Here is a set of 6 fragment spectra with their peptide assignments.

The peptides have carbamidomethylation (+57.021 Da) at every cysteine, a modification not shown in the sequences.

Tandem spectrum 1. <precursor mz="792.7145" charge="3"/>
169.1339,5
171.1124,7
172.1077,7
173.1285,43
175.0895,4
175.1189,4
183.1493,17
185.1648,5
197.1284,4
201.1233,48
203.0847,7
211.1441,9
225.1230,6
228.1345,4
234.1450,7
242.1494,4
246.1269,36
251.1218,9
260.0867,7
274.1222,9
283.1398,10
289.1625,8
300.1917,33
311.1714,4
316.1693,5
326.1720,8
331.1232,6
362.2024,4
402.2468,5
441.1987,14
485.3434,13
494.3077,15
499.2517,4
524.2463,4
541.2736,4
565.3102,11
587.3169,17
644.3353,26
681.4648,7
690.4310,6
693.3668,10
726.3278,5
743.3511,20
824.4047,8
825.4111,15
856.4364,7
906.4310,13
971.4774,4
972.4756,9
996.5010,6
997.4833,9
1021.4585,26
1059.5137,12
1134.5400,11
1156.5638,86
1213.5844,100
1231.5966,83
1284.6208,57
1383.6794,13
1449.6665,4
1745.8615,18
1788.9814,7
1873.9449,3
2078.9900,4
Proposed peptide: MALAQNNLASMPLDDFGPQQSK - very high, 99%
Backbone bonds with an ion: 13 of 21
Protein match: Putative GTP binding protein (NVIE_006170, A0A060HHK9)
Observed mass: 2375.122 Da
Assignments: 1213.5844 [y11-H2O]; 1231.5966 [y11]; 1021.4585 [y9]; 644.3353 [y6]; 743.3511 [b7]; 587.3169 [y5]; 441.1987 [int PLDD]; 906.4310 [y8]; 1134.5400 [y10]; 283.1398 [int GPQ]; 997.4833 [b10-NH3]; 326.1720 [int PLD]; 234.1450 [y2]; 203.0847 [b2]; 856.4364 [b8]; 996.5010 [b10-H2O]; 726.3278 [b7-NH3]; 316.1693 [b3]; 175.0895 [a2]; 362.2024 [y3]; 1449.6665 [y13]

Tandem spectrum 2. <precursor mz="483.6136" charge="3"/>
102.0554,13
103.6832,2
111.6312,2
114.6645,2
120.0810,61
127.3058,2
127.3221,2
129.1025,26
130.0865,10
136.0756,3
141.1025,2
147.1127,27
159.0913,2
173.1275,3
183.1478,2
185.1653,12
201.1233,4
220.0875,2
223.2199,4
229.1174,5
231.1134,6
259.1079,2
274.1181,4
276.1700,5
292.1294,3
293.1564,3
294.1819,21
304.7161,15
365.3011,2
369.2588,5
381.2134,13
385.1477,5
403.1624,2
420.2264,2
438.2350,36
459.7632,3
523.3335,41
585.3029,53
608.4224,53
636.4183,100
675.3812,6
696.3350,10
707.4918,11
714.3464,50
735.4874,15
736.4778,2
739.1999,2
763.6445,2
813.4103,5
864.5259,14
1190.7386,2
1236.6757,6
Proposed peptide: VLRPGIVEFGSFK - very high, 99%
Backbone bonds with an ion: 11 of 12
Protein match: PUA domain containing protein (NVIE_005300, A0A060HMC6)
Observed mass: 1447.819 Da
Assignments: 636.4183 [b6]; 120.0810 [F immonium]; 585.3029 [y5]; 608.4224 [a6]; 714.3464 [y6]; 523.3335 [b5]; 438.2350 [y4]; 147.1127 [y1]; 129.1025 [y1-H2O]; 294.1819 [y2]; 735.4874 [b7]; 864.5259 [b8]; 102.0554 [E immonium]; 381.2134 [y3]; 185.1653 [a2]; 707.4918 [a7]; 130.0865 [y1-NH3]; 696.3350 [y6-H2O]; 675.3812 [y12^2]; 1236.6757 [y11]; 369.2588 [b3]; 229.1174 [int VE]; 813.4103 [y7]; 276.1700 [y2-H2O]; 201.1233 [int VE-CO]; 274.1181 [int FGS-H2O]; 292.1294 [int FGS]; 293.1564 [y5^2]; 420.2264 [y4-H2O]

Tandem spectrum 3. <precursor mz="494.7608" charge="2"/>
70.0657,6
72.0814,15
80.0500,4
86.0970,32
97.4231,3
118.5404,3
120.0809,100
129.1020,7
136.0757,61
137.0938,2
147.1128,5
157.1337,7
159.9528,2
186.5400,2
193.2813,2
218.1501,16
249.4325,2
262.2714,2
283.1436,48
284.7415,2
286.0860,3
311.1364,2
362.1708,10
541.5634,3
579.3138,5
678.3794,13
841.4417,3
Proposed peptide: FYVDFVAK - very high, 99%
Backbone bonds with an ion: 5 of 7
Protein match: Alpha/beta hydrolase fold protein (NVIE_018400, A0A060HLJ2)
Observed mass: 987.507 Da
Assignments: 120.0809 [F immonium]; 136.0757 [Y immonium]; 283.1436 [a2]; 218.1501 [y2]; 72.0814 [V immonium]; 678.3794 [y6]; 362.1708 [int VDF]; 129.1020 [y1-H2O]; 579.3138 [y5]; 147.1128 [y1]; 841.4417 [y7]; 311.1364 [b2]

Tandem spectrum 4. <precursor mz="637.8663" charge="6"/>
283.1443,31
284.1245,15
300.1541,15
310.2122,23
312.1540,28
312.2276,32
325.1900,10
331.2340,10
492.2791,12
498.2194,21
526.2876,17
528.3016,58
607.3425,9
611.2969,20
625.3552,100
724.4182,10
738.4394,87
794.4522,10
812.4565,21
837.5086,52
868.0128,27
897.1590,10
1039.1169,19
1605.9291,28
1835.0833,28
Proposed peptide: IVVTDPIVLNAPDVGEIEITKPINLIDKTHKDLAK - high, 90%
Backbone bonds with an ion: 9 of 34
Protein match: Uncharacterized protein (NVIE_001500, A0A060HFG1)
Observed mass: 3821.154 Da
Assignments: 625.3552 [b6]; 738.4394 [b7]; 528.3016 [b5]; 837.5086 [b8]; 312.2276 [b3]; 1835.0833 [y16]; 1605.9291 [y14]; 312.1540 [int PDV]; 310.2122 [int PIV]; 812.4565 [y7]; 498.2194 [int PDVGE]; 300.1541 [int GEI]; 284.1245 [int APD]; 331.2340 [y3]; 794.4522 [y7-H2O]; 607.3425 [b6-H2O]

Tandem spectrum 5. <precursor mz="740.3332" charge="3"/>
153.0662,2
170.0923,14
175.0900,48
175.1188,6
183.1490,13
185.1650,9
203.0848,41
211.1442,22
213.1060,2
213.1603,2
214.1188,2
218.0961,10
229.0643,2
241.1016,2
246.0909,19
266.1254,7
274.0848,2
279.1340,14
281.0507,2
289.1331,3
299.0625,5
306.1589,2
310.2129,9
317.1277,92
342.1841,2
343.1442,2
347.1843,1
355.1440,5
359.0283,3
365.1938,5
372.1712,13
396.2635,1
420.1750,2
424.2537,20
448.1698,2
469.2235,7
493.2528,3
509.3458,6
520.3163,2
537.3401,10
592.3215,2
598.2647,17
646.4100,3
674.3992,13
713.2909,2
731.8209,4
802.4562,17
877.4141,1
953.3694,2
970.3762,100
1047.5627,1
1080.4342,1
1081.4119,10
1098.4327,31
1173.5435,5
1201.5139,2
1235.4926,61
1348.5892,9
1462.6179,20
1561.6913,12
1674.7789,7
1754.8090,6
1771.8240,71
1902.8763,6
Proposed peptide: AMNMPLVNIHQPCDEYMR - very high, 99%
Backbone bonds with an ion: 14 of 17
Protein match: NIF superfamily domain-containing protein (NVIE_013550, A0A060HJ93)
Observed mass: 2217.978 Da
Assignments: 970.3762 [y7]; 317.1277 [b3]; 1771.8240 [y14]; 1235.4926 [y9]; 175.0900 [a2]; 203.0848 [b2]; 1098.4327 [y8]; 211.1442 [int PL]; 424.2537 [int PLVN]; 1462.6179 [y11]; 246.0909 [int MN]; 598.2647 [y4]; 183.1490 [int PL-CO]; 674.3992 [int PLVNIH]; 1561.6913 [y12]; 218.0961 [int MN-CO]; 1081.4119 [y8-NH3]; 537.3401 [int PLVNI]; 185.1650 [int LV-CO]; 310.2129 [int PLV]; 266.1254 [int HQ]; 1674.7789 [y13]; 469.2235 [y3]; 1754.8090 [y14-NH3]; 1902.8763 [y15]; 175.1188 [y1]; 365.1938 [int NIH]; 493.2528 [int NIHQ]; 289.1331 [a3]; 448.1698 [b4]; 342.1841 [int MPL]; 213.1603 [int LV]; 214.1188 [int VN]; 306.1589 [y2]; 713.2909 [y5]; 420.1750 [a4]; 343.1442 [int NMP]; 877.4141 [y14-H2O^2]

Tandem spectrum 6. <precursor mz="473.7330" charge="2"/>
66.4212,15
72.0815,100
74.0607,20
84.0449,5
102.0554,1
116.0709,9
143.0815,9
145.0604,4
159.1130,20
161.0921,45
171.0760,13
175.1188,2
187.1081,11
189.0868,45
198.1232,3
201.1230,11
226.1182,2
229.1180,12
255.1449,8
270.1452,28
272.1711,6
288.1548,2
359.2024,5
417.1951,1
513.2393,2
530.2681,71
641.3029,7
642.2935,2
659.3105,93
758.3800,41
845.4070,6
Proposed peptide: TSVEGNSPR - very high, 99%
Backbone bonds with an ion: 7 of 8
Protein match: Uncharacterized protein (NVIE_014250, A0A060HK41)
Observed mass: 945.451 Da
Assignments: 72.0815 [V immonium]; 659.3105 [y6]; 530.2681 [y5]; 161.0921 [a2]; 189.0868 [b2]; 758.3800 [y7]; 270.1452 [b3-H2O]; 74.0607 [a1]; 159.1130 [int SV-CO]; 171.0760 [b2-H2O]; 229.1180 [int VE]; 201.1230 [int VE-CO]; 187.1081 [int SV]; 255.1449 [y2-NH3]; 641.3029 [y6-H2O]; 845.4070 [y8]; 272.1711 [y2]; 359.2024 [y3]; 84.0449 [E-H2O immonium]; 288.1548 [b3]; 513.2393 [y5-NH3]; 175.1188 [y1]; 102.0554 [E immonium]; 417.1951 [b4]

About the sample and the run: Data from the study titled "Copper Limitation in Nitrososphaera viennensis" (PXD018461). Sample origin: Nitrososphaera viennensis EN76. Protein cleavage by trypsin. Instrument: Q Exactive Plus. Note that fragments of known charge are reported as if singly charged.